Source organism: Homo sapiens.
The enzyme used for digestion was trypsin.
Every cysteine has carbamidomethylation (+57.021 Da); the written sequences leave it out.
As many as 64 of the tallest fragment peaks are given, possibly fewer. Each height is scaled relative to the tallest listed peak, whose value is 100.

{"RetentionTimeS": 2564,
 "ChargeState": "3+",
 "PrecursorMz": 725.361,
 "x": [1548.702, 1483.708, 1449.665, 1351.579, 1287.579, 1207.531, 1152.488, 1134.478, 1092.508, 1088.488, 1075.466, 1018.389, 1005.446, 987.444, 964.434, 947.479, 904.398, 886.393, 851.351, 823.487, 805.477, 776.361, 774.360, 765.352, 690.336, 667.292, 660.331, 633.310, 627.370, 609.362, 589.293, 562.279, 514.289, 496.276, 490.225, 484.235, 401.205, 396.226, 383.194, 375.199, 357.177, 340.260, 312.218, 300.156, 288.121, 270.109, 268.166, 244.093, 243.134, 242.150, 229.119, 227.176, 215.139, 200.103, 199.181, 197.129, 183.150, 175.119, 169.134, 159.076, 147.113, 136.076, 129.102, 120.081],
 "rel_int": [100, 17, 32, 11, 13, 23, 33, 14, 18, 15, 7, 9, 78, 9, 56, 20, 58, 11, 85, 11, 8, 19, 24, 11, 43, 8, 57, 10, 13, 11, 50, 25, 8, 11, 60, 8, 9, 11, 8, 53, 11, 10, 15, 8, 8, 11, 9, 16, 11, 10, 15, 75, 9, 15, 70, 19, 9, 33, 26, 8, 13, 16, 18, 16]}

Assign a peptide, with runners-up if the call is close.
ILLQ(deam)GTPVAQM(ox)TEDAVDAER
Chance of being right: 95%
Alternative assignments: none in contention

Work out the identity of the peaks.
1005.446 [y9], 227.176 [b2], 199.181 [a2], 490.225 [y4], 904.398 [y8], 660.331 [y6], 375.199 [y3], 589.293 [y5], 175.119 [y1], 1152.488 [y10], 169.134 [int(PV-CO)], 774.360 [y14++], 197.129 [int(PV)], 1483.708 [y14-CH4SO], 200.103 [int(AQ)], 1088.488 [y10-CH4SO], 1134.478 [y10-H2O], 627.370 [b6], 1287.579 [y12-CH4SO], 1351.579 [y12], 823.487 [b8], 396.226 [int(PVAQ)], 270.109 [int(Q(deam)GT-H2O)], 765.352 [y14-H2O++], 886.393 [y8-H2O], 357.177 [int(AVDA)], 243.134 [int(LQ(deam))], 609.362 [b6-H2O], 340.260 [b3], 987.444 [y9-H2O], 268.166 [int(PVA)], 401.205 [int(LQ(deam)GT)], 215.139 [int(LQ(deam)-CO)], 667.292 [y12-H2O++], 288.121 [int(Q(deam)GT)], 159.076 [int(GT)], 300.156 [int(LQ(deam)G)], 805.477 [b8-H2O]

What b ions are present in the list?
b2, b3, b6 and b8.